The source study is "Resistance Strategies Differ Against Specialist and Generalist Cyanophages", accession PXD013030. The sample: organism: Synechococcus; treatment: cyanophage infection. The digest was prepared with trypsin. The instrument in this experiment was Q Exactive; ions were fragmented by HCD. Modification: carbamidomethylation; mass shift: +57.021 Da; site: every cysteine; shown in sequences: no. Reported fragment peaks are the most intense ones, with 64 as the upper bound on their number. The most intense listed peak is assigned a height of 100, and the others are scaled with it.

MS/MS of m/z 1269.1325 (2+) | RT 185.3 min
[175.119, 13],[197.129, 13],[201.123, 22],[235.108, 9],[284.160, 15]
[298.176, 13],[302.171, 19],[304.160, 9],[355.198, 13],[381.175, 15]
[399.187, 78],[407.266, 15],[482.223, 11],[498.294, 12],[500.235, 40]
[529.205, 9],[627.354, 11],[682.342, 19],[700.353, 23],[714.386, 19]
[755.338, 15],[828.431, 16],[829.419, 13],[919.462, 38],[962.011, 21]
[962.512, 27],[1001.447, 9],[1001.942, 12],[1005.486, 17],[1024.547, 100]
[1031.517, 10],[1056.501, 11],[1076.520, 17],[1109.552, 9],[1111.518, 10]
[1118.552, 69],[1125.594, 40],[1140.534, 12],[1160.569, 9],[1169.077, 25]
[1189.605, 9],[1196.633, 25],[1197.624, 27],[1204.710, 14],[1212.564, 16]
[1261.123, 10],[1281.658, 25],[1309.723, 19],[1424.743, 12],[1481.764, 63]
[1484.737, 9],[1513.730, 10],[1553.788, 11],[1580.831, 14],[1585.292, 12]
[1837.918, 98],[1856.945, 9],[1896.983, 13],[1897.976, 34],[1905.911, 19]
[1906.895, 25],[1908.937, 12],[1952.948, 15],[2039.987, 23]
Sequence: TVTPVSDPCVGN[Deamidated]LATPVNSGYFIK
Estimated probability: 0.99
Modifications: deamidation on N12
Theoretical neutral mass: 2536.2519 Da
Precursor error: -0.6 ppm
Share of listed intensity explained: 63%
Bond coverage: 16 of 23
Fragment annotation: 197.129 -> internal PV | 201.123 -> b2 | 284.160 -> b3-H2O | 298.176 -> internal VTP | 302.171 -> b3 | 399.187 -> internal PVSD | 407.266 -> y3 | 498.294 -> b5 | 529.205 -> internal PCVGN[Deamidated] | 627.354 -> y5 | 682.342 -> b7-H2O | 700.353 -> b7 | 714.386 -> y6 | 828.431 -> y7 | 919.462 -> y17²⁺ | 1024.547 -> y9 | 1056.501 -> b10 | 1109.552 -> y21-H2O²⁺ | 1118.552 -> y21²⁺ | 1125.594 -> y10 | 1160.569 -> y22-NH3²⁺ | 1169.077 -> y22²⁺ | 1196.633 -> y11 | 1309.723 -> y12 | 1424.743 -> y13 | 1481.764 -> y14 | 1513.730 -> b15 | 1580.831 -> y15 | 1837.918 -> y17 | 1952.948 -> y18 | 2039.987 -> y19